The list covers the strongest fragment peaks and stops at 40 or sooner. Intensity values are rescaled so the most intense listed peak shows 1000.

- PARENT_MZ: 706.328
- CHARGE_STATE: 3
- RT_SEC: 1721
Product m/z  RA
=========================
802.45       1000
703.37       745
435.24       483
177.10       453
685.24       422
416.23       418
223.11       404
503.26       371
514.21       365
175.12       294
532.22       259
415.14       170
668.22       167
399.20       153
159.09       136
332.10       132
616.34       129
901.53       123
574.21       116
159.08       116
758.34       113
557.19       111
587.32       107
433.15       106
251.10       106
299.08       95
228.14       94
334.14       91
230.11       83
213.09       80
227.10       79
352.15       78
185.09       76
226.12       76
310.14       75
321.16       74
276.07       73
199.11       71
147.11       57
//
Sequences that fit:
1. C[+57.0215]GNTVPDDDNQVVSLSPGSR | 99%
Modified residues: carbamidomethylation on C1; Formula: C84H137N27O35S; Calculated mass: 2115.9491 Da; Intensity explained: 61%; Backbone bonds with an ion: 9 of 19; Source protein: Laminin subunit beta-1 (Lamb1, P02469); Location: 643-662; Neutral mass: 2115.962 Da
Ions assigned:
y8: 802.45
y7: 703.37
internal-PDDDNQ: 685.24
y4: 416.23
y5: 503.26
b5-H2O: 514.21
y1: 175.12
b5: 532.22
b4-H2O: 415.14
y4-NH3: 399.20
b3: 332.10
y6: 616.34
internal-PDDDN: 557.19
b4: 433.15
internal-QV: 228.14
internal-PD: 213.09
internal-SP: 185.09

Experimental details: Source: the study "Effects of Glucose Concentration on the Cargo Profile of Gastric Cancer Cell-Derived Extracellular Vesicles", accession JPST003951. The biological material was derived from Mus musculus. Sample details: strain: GAN-KP gastric cancer cells; material: extracellular vesicles from conditioned medium. The peptides result from digestion with trypsin. Tandem mass spectra were obtained on Q Exactive.